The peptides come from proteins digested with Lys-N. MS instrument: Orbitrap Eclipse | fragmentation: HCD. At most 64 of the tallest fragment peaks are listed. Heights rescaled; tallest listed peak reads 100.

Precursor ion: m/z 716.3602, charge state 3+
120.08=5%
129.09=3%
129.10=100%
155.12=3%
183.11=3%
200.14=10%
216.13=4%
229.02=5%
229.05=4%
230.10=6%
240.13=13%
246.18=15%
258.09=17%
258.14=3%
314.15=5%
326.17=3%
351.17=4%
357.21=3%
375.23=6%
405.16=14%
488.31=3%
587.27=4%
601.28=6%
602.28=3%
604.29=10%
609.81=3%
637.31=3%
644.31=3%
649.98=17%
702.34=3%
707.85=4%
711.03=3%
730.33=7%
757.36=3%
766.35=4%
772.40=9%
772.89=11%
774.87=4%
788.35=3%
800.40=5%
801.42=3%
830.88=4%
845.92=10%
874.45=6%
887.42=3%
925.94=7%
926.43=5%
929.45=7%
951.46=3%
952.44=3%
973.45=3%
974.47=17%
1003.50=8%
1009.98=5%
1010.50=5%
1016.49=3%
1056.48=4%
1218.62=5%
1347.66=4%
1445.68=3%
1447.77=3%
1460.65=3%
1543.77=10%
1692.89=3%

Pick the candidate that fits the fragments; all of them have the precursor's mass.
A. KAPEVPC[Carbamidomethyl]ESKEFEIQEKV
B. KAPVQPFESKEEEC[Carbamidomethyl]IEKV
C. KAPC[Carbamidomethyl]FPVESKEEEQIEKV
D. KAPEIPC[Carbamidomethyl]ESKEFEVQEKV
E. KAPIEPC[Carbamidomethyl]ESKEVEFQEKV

Choice C, KAPC[Carbamidomethyl]FPVESKEEEQIEKV.

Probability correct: 0.99
Fragment assignments:
F immonium	120.08
b2-NH3	183.11
b2	200.14
y2	246.18
int PVE	326.17
b6²⁺	351.17
y3-H2O	357.21
y3	375.23
int PC[Carbamidomethyl]F	405.16
y4	488.31
b5-NH3	587.27
int PC[Carbamidomethyl]FPV	601.28
b5	604.29
y10²⁺	609.81
b11²⁺	637.31
y16³⁺	649.98
int PC[Carbamidomethyl]FPVE	730.33
b13-H2O²⁺	757.36
b13²⁺	766.35
y13²⁺	772.40
b7	800.40
y14²⁺	845.92
y7	874.45
y15²⁺	925.94
b8	929.45
b16²⁺	951.46
y16²⁺	974.47
y8	1003.50
y17²⁺	1009.98
b9	1016.49
y10	1218.62
y11	1347.66
y13	1543.77